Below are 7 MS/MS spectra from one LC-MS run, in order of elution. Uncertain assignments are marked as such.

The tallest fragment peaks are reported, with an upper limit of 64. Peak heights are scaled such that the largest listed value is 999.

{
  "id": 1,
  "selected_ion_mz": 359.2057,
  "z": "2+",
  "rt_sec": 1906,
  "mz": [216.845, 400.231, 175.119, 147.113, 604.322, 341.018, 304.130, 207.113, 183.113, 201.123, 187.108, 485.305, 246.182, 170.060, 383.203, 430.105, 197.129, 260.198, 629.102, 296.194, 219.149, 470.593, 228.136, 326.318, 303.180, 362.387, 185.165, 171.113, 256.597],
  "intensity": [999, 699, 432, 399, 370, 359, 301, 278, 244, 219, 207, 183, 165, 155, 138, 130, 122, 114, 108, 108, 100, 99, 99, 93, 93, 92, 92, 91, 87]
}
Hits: unidentified
Measured neutral mass: 716.397 Da

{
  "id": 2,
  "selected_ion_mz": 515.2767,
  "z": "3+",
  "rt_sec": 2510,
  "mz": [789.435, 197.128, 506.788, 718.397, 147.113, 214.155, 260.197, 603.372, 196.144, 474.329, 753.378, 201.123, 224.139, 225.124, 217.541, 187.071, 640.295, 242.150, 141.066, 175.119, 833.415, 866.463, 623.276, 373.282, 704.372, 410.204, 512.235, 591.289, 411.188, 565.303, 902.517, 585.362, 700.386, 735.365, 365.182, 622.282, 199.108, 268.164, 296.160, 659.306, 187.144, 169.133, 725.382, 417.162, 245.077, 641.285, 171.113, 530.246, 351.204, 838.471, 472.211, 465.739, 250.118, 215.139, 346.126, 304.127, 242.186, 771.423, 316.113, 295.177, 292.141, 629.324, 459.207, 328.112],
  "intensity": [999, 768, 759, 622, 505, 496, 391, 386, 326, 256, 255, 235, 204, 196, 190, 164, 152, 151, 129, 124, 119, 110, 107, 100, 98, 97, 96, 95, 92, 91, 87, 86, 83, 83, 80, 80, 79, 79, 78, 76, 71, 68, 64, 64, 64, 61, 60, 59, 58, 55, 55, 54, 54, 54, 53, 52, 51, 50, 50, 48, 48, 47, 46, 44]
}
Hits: not identified
Measured neutral mass: 1542.808 Da
Several fragments fit a peptide of similar m/z: QLADETLLK, charge 2, m/z 515.79; its peaks: 147.113 y1 | 242.150 b2 | 260.197 y2 | 373.282 y3 | 474.329 y4 | 603.372 y5 | 718.397 y6 | 789.435 y7 | 902.517 y8

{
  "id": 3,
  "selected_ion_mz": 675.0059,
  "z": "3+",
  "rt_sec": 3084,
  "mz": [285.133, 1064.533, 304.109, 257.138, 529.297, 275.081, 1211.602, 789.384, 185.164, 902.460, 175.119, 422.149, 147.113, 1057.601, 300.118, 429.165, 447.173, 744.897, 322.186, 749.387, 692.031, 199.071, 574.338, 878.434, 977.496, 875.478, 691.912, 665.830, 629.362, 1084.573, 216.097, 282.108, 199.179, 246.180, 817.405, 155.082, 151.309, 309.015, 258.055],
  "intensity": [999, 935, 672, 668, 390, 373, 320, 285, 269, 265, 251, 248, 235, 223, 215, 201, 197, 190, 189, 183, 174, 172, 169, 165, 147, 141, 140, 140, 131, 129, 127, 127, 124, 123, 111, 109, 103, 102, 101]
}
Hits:
  NC[+57.0215]FLC[+57.0215]ATVTTERPVQVK, high
Elemental formula: C86H143N25O27S2
Precursor mass error: -3.4 ppm
Measured neutral mass: 2021.996 Da
Order not shown by the fragments: N1-C2, C5-A6, T7-V8, T9-Q15
What each peak is: 147.113 y1 | 246.180 y2 | 1057.601 y9 | 629.362 y11^2+ | 744.897 y13^2+ | 275.081 b2 | 422.149 b3 | 258.055 b2-17

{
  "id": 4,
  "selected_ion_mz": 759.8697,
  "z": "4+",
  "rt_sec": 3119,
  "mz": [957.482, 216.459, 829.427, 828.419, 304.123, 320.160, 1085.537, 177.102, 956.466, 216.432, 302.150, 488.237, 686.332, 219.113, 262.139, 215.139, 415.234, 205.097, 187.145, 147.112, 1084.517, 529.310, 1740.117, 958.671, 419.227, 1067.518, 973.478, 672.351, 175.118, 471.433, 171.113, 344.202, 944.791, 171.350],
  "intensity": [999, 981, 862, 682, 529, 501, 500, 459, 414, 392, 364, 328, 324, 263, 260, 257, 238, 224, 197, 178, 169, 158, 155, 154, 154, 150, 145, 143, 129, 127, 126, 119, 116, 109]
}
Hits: unknown
Measured neutral mass: 3035.450 Da

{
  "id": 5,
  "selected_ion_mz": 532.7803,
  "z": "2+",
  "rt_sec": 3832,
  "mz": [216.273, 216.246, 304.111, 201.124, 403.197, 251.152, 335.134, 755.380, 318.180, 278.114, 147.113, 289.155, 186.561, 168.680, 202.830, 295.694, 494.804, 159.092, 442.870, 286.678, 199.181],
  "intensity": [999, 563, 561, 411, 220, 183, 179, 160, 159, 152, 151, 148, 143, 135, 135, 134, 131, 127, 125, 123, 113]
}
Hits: unidentified
Measured neutral mass: 1063.546 Da

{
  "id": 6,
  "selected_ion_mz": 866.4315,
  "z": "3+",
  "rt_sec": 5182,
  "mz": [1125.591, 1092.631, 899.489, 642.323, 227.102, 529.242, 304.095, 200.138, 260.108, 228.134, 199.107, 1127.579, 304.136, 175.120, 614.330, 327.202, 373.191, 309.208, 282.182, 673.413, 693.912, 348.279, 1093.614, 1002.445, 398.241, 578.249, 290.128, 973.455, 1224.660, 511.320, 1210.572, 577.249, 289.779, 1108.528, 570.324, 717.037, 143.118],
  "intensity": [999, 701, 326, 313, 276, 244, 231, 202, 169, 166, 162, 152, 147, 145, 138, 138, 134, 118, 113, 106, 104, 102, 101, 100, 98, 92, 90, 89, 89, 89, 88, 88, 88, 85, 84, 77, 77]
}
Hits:
  VC[+57.0215]LYLTSC[+57.0215]VNYVPEPENSALLR, high
Elemental formula: C114H181N29O36S2
Precursor mass error: +2.4 ppm
Measured neutral mass: 2596.273 Da
Order not shown by the fragments: V1-C2, Y4-N10, P13-E14, P15-L21
What each peak is: 175.120 y1 | 899.489 y8 | 1125.591 y10 | 1224.660 y11 | 260.108 b2 | 373.191 b3 | 1210.572 b10

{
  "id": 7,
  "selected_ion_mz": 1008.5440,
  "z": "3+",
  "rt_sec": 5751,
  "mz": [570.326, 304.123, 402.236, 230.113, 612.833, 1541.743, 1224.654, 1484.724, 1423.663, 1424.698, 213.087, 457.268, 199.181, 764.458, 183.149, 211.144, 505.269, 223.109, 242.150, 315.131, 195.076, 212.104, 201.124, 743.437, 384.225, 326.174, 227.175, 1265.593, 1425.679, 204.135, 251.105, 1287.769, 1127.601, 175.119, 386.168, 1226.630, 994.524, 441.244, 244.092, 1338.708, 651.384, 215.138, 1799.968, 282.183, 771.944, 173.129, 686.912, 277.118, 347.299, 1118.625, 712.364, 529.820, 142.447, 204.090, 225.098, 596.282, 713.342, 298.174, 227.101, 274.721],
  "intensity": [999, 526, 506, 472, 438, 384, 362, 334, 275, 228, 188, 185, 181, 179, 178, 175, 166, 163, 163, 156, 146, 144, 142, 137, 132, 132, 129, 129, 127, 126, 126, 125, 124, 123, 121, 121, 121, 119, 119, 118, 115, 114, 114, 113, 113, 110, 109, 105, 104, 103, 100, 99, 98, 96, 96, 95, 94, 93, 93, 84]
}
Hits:
  DAGAAPGSLLQHVVLLEQPPTQTPLVTDR, high
Elemental formula: C133H219N37O43
Precursor mass error: +0.5 ppm
Measured neutral mass: 3022.610 Da
Order not shown by the fragments: D1-G3, P6-L16, E17-Q18, P20-D28
What each peak is: 175.119 y1 | 1127.601 y10 | 1224.654 y11 | 612.833 y11^2+ | 244.092 b3 | 315.131 b4 | 386.168 b5 | 771.944 b16^2+ | 1799.968 b18

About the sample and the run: The sample under study is from Bos taurus. Recorded for this sample: material: anterior pituitary; time: 21 weeks of age. Cleaved with trypsin. Fragment spectra were generated by HCD and measured on Q Exactive HF.